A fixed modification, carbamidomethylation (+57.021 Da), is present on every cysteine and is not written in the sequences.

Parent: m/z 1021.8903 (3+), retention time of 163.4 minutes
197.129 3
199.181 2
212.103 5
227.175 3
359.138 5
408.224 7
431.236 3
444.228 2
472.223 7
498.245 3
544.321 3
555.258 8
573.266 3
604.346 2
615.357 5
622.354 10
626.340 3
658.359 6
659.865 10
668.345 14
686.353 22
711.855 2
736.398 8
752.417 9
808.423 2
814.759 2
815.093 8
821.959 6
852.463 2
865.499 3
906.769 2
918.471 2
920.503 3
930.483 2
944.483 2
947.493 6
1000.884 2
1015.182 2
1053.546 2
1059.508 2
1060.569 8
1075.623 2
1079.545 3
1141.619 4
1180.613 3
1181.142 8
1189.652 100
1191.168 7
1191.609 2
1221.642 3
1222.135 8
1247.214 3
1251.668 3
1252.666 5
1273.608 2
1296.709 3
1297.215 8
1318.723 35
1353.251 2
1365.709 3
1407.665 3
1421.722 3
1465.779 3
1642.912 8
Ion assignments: 199.181 [int IL-28] | 212.103 [b3] | 227.175 [int IL] | 359.138 [b4] | 408.224 [b5-64] | 431.236 [y4] | 444.228 [a5] | 472.223 [b5] | 544.321 [y5] | 555.258 [b6-18] | 573.266 [b6] | 615.357 [y6] | 622.354 [b7-64] | 658.359 [a7] | 659.865 [y12^2] | 668.345 [b7-18] | 686.353 [b7] | 752.417 [y7] | 821.959 [y15^2] | 865.499 [y8] | 1181.142 [y22-17^2] | 1189.652 [y22^2] | 1251.668 [b24-18^2] | 1296.709 [y24^2] | 1297.215 [y24^2 iso1] | 1318.723 [y12] | 1353.251 [y25^2] | 1642.912 [y15]
Proposed peptide: GPGM[+15.9949]ITIPPSILNNPNIPNEIIHALQAGR
Match confidence: probable
Modified residues: oxidation on M4
Molecular formula: C135H223N39O40S
Share of listed intensity explained: 72%
Taxon: Homo sapiens
Neutral mass: 3062.649 Da
Order taken from the database: G1-G3, P8-N14, P15-I17, P18-I21, Q26-R29

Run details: Sampled organism(s): Homo sapiens. Precursors were fragmented using HCD.